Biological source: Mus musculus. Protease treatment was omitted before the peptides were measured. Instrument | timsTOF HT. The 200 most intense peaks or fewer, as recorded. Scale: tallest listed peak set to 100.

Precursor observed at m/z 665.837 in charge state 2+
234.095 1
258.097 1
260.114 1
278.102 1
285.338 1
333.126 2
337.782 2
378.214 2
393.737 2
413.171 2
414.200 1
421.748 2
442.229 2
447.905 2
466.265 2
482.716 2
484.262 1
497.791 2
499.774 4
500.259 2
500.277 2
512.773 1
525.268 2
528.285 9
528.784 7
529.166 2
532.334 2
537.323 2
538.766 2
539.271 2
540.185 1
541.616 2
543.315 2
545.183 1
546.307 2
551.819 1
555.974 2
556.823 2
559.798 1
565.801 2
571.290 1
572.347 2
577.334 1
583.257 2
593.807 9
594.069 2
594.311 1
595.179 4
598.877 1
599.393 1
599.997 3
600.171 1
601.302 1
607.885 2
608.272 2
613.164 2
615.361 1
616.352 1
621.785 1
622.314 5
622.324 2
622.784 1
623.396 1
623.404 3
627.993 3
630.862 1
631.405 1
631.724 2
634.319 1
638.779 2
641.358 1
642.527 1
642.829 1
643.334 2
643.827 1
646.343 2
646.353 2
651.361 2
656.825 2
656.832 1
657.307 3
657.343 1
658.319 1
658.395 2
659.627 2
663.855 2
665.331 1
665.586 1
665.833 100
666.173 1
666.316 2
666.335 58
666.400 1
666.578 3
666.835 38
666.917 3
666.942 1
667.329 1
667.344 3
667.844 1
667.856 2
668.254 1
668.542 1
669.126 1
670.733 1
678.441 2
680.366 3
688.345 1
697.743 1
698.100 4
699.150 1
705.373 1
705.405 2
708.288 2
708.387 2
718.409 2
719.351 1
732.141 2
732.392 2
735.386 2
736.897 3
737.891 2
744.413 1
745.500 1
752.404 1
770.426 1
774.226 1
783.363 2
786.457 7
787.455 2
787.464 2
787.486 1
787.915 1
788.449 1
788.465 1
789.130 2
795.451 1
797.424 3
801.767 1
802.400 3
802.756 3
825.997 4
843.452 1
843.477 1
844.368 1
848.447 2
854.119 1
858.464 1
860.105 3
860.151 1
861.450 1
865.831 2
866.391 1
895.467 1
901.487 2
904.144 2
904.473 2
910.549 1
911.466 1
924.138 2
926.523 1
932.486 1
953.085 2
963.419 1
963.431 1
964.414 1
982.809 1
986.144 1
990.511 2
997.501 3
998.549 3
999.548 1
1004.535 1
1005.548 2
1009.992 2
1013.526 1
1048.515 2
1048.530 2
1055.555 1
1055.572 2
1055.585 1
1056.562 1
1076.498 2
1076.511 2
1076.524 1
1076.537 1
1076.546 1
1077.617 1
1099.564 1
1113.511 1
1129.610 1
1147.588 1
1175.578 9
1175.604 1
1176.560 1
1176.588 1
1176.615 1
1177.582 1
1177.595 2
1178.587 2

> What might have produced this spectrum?
SGMGPDYRVLVH (prob. 99%)

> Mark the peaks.
| m/z | ion |
|---|---|
| 333.126 | b4 |
| 393.737 | y6^2 |
| 499.774 | y8^2 |
| 500.277 | y8^2+i |
| 528.285 | y9^2 |
| 528.784 | y9^2+i |
| 538.766 | b10^2 |
| 539.271 | b10^2+i |
| 593.807 | y10^2 |
| 594.311 | y10^2+i |
| 622.314 | y11^2 |
| 623.404 | y5 |
| 656.825 | precursor-H2O^2 |
| 657.307 | precursor-NH3^2 |
| 665.833 | precursor^2 |
| 666.335 | precursor^2+i |
| 666.835 | precursor^2+2i |
| 786.457 | y6 |
| 787.455 | y6+i |
| 787.464 | y6+i |
| 901.487 | y7 |
| 963.431 | b9 |
| 998.549 | y8 |
| 999.548 | y8+i |
| 1048.530 | a10 |
| 1055.572 | y9 |
| 1076.511 | b10 |
| 1147.588 | a11 |
| 1175.578 | b11 |
| 1176.588 | b11+i |
| 1177.582 | b11+2i |

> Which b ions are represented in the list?
b4, b9, b10 and b11.

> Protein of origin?
Proteasome subunit alpha type-2 (Psma2, P49722), residues 77 to 88.